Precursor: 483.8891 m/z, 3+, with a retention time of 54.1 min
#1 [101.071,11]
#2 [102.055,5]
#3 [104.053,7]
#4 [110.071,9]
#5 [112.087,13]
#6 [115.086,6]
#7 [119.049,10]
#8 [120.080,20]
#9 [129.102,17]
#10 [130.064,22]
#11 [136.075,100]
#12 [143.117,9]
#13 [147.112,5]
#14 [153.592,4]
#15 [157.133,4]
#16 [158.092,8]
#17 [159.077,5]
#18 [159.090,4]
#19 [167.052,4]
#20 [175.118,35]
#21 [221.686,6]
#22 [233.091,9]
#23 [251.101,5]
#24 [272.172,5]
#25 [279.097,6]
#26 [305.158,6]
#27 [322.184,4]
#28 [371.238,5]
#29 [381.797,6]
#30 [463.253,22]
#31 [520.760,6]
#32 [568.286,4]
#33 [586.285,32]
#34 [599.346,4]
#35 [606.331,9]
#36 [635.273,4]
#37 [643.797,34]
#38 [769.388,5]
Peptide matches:
1. YDMDRYGAGVFR | secure
Formula: C64H92N18O19S
Intensity explained: 66%
Backbone bonds with an ion: 8 of 11
Organism: Nitrospira moscoviensis
Measured neutral mass: 1448.645 Da
Order taken from the database: G7-V10
What each peak is: 136.075 = immonium Y | 175.118 = y1 | 643.797 = y11 2+ | 586.285 = y10 2+ | 463.253 = y8 2+ | 120.080 = immonium F | 112.087 = immonium R-NH3 | 606.331 = y6 | 158.092 = y1-NH3 | 104.053 = immonium M | 279.097 = b2 | 305.158 = y2-NH3 | 520.760 = y9 2+ | 769.388 = y7 | 251.101 = a2 | 322.184 = y2

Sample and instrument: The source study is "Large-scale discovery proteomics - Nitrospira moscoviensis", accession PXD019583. The sample was taken from Nitrospira moscoviensis. The sample: run type: fraction series; strain: M-1; genome: NZ_CP011801.1; material: cells; medium: NOB mineral salts medium with nitrite; setting: membrane bioreactor, steady state; extract: soluble protein fraction, high pH reversed-phase fractionated; fraction: high pH fraction 4. The enzyme used for digestion was trypsin. The data come from Q Exactive.